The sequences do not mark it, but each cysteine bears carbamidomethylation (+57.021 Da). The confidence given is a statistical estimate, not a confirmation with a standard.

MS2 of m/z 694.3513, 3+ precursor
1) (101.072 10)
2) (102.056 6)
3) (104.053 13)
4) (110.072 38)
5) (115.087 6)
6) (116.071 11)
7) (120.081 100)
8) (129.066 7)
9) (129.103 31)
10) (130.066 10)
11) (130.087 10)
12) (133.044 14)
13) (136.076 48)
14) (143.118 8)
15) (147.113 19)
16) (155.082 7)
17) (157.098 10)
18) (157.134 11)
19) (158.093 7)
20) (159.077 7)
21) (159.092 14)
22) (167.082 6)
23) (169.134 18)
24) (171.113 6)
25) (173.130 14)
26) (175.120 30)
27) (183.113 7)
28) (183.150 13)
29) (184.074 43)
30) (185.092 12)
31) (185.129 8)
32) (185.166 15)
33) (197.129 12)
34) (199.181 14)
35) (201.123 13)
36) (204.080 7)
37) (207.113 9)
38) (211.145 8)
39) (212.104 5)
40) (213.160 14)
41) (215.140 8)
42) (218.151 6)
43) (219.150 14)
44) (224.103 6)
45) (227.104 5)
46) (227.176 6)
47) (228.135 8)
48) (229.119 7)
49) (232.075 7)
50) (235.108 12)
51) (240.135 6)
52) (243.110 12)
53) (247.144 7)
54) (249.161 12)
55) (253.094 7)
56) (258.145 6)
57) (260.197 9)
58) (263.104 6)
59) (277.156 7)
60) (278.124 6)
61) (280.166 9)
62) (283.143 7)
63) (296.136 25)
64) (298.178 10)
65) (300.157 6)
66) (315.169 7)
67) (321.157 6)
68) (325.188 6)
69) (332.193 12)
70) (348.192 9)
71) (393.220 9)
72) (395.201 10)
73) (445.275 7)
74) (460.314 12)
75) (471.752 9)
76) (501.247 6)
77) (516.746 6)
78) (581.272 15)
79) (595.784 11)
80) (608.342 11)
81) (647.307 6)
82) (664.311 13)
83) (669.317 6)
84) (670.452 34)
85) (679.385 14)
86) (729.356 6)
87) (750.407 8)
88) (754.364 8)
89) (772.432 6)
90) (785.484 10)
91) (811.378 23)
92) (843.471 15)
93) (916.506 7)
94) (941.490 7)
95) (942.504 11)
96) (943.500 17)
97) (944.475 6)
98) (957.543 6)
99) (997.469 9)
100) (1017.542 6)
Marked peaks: {"y1+": 147.113, "y2+": 260.197, "y4+": 460.314, "y6+": 670.452, "y7+": 785.484, "b2+": 129.066, "b3+": 243.110, "b7+": 647.307, "y1-H2O+": 129.103, "y1-NH3+": 130.087, "b8-NH3+": 729.356, "a2+": 101.072, "internal-SGL-H2O": 240.135, "internal-SGL": 258.145, "internal-PIS-H2O": 280.166, "internal-PIS": 298.178, "imm(M)": 104.053, "imm(F)": 120.081, "imm(C(cam))": 133.044}
Likeliest peptide: AGNFSGLVCASTMDPISILK
Probability correct: 90%
Other possibilities: none
Mods: only the fixed ones
Molecular formula: C90H149N23O29S2
Theoretical neutral mass: 2080.0333 Da
Precursor mass error: -0.6 ppm
Intensity explained: 27%
Cleavages seen: 8 of 19
Protein: tRNA (adenine(58)-N(1))-methyltransferase non-catalytic subunit TRM6 (NCU09571, Q7S4M9)
Order taken from the database: A1-G2, F4-L7, V8-M13, P15-I16, S17-I18

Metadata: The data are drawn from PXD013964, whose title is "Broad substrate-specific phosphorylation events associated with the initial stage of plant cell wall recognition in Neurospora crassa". The biological material was derived from Neurospora crassa. Experimental condition: strain: FGSC 2489; genotype: wild type; medium: Vogel's salts, pre-grown on 2% sucrose; treatment: cellobiose; dose: 0.5%; time: 2 minute. The digest was prepared with trypsin. The mass spectrometer was Q Exactive.